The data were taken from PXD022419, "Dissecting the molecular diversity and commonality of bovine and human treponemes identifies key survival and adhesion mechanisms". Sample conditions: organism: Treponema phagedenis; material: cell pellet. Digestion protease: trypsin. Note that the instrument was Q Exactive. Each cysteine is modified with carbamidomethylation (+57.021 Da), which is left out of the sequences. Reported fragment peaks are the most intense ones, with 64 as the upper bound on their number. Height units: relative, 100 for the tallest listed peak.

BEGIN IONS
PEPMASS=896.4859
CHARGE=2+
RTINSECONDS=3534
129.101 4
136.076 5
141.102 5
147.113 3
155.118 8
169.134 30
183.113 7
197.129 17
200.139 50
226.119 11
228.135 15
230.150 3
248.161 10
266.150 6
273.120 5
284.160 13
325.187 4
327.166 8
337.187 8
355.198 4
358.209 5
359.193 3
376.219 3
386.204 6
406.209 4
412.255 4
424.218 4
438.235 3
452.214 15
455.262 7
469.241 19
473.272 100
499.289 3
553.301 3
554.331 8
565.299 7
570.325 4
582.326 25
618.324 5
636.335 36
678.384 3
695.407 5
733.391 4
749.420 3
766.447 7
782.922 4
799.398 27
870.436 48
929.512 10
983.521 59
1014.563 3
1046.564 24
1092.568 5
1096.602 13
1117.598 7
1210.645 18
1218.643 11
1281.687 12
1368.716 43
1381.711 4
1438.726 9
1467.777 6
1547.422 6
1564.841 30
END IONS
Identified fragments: 147.113 y1 | 248.161 y2 | 376.219 y3 | 473.272 y4 | 636.335 y5 | 799.398 y6 | 870.436 y7 | 983.521 y8 | 1096.602 y9 | 1210.645 y10 | 1281.687 y11 | 1368.716 y12 | 1467.777 y13 | 1564.841 y14 | 782.922 y14++ | 228.135 b2 | 325.187 b3 | 582.326 b6 | 129.101 y1-H2O | 230.150 y2-H2O | 358.209 y3-H2O | 359.193 y3-NH3 | 455.262 y4-H2O | 618.324 y5-H2O | 565.299 b6-NH3 | 200.139 a2 | 554.331 a6 | 169.134 int(PV-CO) | 197.129 int(PV) | 226.119 int(PQ) | 266.150 int(PVS-H2O) | 273.120 int(SAN) | 284.160 int(PVS) | 327.166 int(PQT) | 355.198 int(PVSA) | 386.204 int(SANI) | 469.241 int(PVSAN) | 136.076 Imm-Y
Shortlist: {"NIPVSANIIAYYPQTK": "high, 99%"}
Mods: none | Elemental formula: C83H130N20O24 | Monoisotopic mass: 1790.9567 Da | Precursor mass error: +0.3 ppm | Explained intensity: 80% | Backbone bonds with an ion: 14 of 15 | Neutral mass: 1790.957 Da | Residues whose order the peaks leave open: N1-I2
Another precursor seems to contribute: ILQGYTAPFNATVIER (2+), giving 412.255 b4 | 1046.564 y9 | 1117.598 y10 | 1218.643 y11 | 1381.711 y12 | 1438.726 y13